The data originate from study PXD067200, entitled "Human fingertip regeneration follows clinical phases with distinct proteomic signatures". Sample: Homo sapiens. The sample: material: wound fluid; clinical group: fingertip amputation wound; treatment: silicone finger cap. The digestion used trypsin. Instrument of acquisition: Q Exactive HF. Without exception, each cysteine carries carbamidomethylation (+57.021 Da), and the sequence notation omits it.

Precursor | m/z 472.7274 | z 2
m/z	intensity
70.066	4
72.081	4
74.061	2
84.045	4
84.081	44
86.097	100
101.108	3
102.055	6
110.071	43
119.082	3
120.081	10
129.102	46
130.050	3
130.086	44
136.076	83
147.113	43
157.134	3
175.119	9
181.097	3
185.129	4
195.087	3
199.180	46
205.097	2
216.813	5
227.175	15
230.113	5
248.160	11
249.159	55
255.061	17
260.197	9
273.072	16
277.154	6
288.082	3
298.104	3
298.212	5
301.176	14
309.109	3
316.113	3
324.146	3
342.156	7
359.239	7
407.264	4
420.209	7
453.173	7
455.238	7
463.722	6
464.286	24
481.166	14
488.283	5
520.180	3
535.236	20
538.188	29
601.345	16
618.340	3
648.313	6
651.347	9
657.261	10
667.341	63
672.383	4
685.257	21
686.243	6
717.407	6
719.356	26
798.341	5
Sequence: [Delta:H(2)C(2)]-GHDDSFLK
Estimated probability: 0.50
Lower-ranked matches: anything else (0.50)
Neutral mass: 943.440 Da
Fragment assignments:
| m/z | ion |
|---|---|
| 147.113 | y1 |
| 260.197 | y2 |
| 407.264 | y3 |
| 84.045 | b1 |
| 538.188 | b5 |
| 685.257 | b6 |
| 798.341 | b7 |
| 129.102 | y1-H2O |
| 130.086 | y1-NH3 |
| 520.180 | b5-H2O |
| 657.261 | a6 |
| 463.722 | precursor-H2O 2+ |
| 84.081 | immonium K-NH3 |
| 86.097 | immonium L/I |
| 101.108 | immonium K |
| 110.071 | immonium H |
| 120.081 | immonium F |